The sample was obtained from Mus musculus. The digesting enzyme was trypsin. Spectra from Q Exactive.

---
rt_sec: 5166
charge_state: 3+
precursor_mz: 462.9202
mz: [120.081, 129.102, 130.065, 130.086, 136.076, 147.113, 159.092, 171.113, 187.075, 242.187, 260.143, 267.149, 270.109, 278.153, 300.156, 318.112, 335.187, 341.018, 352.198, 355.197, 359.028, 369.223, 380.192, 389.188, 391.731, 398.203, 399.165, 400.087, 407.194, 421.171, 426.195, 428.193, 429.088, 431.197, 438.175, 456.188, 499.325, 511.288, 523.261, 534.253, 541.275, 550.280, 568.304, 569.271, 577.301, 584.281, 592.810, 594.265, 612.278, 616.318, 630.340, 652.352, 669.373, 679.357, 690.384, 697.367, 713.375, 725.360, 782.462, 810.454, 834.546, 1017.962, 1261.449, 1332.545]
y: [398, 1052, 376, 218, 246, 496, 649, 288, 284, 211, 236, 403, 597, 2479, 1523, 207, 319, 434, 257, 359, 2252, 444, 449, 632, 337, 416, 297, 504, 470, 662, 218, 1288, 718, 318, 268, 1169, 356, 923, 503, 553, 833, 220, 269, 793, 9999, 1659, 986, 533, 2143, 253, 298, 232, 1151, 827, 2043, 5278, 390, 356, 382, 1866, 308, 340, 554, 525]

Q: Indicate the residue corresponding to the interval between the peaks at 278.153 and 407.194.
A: The distance between the peaks is 129.041, which fits the residue mass of glutamate (E), 129.043.

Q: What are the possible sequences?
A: LKGPDWILGEMK - almost certain, 99%

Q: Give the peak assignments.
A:
577.301 → y5
697.367 → b6
278.153 → y2
690.384 → y6
810.454 → b7
300.156 → internal LGE
456.188 → internal GPDW
669.373 → a6
129.102 → y1-H2O
511.288 → b5
679.357 → b6-H2O
159.092 → imm(W)
389.188 → y3-H2O
270.109 → internal GPD
147.113 → y1
407.194 → y3
398.203 → internal KGPD
431.197 → internal LGEM
399.165 → internal PDW
171.113 → internal LG
260.143 → y2-H2O
130.086 → y1-NH3
242.187 → b2
318.112 → internal GEM

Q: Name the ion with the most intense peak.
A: m/z 577.301 is identified as y5, representing the last 5 residues (LGEMK), charge 1+.